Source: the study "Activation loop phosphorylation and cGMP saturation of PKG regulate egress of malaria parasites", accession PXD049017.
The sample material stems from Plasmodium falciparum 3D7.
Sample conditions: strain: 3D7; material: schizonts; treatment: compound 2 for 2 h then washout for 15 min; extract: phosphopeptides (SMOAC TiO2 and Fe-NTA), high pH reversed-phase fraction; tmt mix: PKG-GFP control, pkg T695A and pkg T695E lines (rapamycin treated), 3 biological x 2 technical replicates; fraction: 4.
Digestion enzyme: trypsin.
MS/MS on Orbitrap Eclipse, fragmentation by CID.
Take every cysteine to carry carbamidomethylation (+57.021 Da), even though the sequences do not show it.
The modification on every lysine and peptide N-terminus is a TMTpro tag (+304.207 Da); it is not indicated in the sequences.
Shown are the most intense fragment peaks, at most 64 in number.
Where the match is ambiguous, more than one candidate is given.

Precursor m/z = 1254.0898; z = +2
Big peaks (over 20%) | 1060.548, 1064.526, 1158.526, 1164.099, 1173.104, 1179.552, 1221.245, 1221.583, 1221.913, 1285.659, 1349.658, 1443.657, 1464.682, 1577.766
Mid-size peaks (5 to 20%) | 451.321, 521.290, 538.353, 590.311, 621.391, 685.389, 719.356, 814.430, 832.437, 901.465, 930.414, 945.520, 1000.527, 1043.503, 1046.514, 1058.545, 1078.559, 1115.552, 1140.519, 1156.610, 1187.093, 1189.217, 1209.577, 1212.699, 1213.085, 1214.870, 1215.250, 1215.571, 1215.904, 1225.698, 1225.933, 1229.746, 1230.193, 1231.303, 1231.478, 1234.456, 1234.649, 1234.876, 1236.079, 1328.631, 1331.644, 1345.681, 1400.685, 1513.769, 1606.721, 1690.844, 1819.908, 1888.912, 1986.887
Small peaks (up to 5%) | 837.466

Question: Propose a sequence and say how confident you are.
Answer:
1. TDS[+79.9663]EILDGLDYSEM[+15.9949]SK: 98%

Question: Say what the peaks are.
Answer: 451.321 -> y1+; 521.290 -> b2+; 538.353 -> y2+; 590.311 -> b3-H3PO4+; 621.391 -> y3-CH4SO+; 685.389 -> y3+; 719.356 -> b4-H3PO4+; 814.430 -> y4+; 832.437 -> b5-H3PO4+; 837.466 -> y5-CH4SO+; 901.465 -> y5+; 930.414 -> b5+; 945.520 -> b6-H3PO4+; 1000.527 -> y6-CH4SO+; 1043.503 -> b6+; 1046.514 -> y6-H2O+; 1060.548 -> b7-H3PO4+; 1064.526 -> y6+; 1115.552 -> y7-CH4SO+; 1140.519 -> b7-H2O+; 1158.526 -> b7+; 1179.552 -> y7+; 1285.659 -> y9-CH4SO+; 1328.631 -> b9+; 1331.644 -> y9-H2O+; 1345.681 -> b10-H3PO4+; 1349.658 -> y9+; 1400.685 -> y10-CH4SO+; 1443.657 -> b10+; 1464.682 -> y10+; 1513.769 -> y11-CH4SO+; 1577.766 -> y11+; 1606.721 -> b11+; 1690.844 -> y12+; 1819.908 -> y13+; 1888.912 -> y14-H3PO4+; 1986.887 -> y14+

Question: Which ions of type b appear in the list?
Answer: b2, b5, b6, b7, b9, b10 and b11.

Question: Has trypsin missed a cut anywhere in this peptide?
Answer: Count: 0.